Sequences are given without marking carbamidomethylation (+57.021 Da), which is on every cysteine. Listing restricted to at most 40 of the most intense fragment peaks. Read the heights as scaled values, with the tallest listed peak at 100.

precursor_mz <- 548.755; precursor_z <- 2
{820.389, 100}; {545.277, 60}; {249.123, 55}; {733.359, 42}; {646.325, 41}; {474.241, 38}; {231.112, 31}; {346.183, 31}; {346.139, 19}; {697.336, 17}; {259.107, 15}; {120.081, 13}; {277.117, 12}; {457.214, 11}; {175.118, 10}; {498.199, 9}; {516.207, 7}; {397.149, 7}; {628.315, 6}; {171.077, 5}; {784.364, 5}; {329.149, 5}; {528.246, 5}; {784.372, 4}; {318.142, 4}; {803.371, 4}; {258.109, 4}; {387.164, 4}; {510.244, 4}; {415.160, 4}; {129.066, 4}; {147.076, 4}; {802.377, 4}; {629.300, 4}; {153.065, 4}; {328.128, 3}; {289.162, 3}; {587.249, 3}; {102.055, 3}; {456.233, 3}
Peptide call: EFSSTAQGNR (confident)
Modifications: none
Calculated mass: 1095.4945 Da
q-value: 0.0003
Neutral mass: 1095.495 Da
Stretches of unproven order: E1-F2
Identified fragments:
{820.389, 100} = y8+; {545.277, 60} = y5+; {249.123, 55} = a2+; {733.359, 42} = y7+; {646.325, 41} = y6+; {474.241, 38} = y4+; {231.112, 31} = ?; {346.183, 31} = y3+; {346.139, 19} = b3-H2O+; {697.336, 17} = ?; {259.107, 15} = b2-H2O+; {120.081, 13} = immonium F; {277.117, 12} = b2+; {457.214, 11} = y4-NH3+; {175.118, 10} = y1+; {498.199, 9} = ?; {516.207, 7} = ?; {397.149, 7} = ?; {628.315, 6} = y6-H2O+; {171.077, 5} = ?; {784.364, 5} = ?; {329.149, 5} = ?; {528.246, 5} = y5-NH3+; {784.372, 4} = ?; {318.142, 4} = ?; {803.371, 4} = ?; {258.109, 4} = ?; {387.164, 4} = ?; {510.244, 4} = ?; {415.160, 4} = ?; {129.066, 4} = ?; {147.076, 4} = ?; {802.377, 4} = y8-H2O+; {629.300, 4} = y6-NH3+; {153.065, 4} = ?; {328.128, 3} = ?; {289.162, 3} = y2+; {587.249, 3} = ?; {102.055, 3} = a1+; {456.233, 3} = y4-H2O+

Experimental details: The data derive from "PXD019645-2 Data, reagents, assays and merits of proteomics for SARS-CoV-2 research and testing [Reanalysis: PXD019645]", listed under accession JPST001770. Peptides were produced with trypsin as the protease. MS used: Orbitrap Fusion Lumos.